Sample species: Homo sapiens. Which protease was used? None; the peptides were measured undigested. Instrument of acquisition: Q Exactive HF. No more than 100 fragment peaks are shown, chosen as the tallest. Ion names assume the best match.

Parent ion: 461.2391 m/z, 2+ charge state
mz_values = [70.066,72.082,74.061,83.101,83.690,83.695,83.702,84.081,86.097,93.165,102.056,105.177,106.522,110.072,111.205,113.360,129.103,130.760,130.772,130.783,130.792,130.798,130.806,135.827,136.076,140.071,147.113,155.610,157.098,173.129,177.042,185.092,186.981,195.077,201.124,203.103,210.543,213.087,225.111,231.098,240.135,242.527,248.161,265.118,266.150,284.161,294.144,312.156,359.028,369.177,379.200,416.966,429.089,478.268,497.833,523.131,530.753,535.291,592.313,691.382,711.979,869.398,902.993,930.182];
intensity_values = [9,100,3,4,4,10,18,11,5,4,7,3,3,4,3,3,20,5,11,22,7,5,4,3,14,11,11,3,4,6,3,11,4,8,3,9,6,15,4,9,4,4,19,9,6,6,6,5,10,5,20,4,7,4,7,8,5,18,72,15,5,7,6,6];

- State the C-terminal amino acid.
  Lysine (K)

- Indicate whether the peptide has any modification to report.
  No.

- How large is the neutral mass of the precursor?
  Taking the proton mass 1.00728 off the m/z and then multiplying by 2 gives 920.464 Da.

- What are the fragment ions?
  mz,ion
147.113,y1+ +K
248.161,y2+ +T
379.200,y3+ +M
478.268,y4+ +V
535.291,y5+ +G
592.313,y6+ +G
691.382,y7+ +V
231.098,b2+ +ET
129.103,y1-H2O+
213.087,b2-H2O+
312.156,b3-H2O+
369.177,b4-H2O+
102.056,a1+
203.103,a2+
157.098,int. VG
173.129,int. TV-CO
201.124,int. TV
72.082,imm(V)
74.061,imm(T)
84.081,imm(K-NH3)

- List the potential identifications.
  ETVGGVMTK
Probability correct: 99%

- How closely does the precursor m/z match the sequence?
  The theoretical m/z is 461.2391, which gives an error of -0.1 ppm.

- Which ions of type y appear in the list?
  y1, y2, y3, y4, y5, y6 and y7.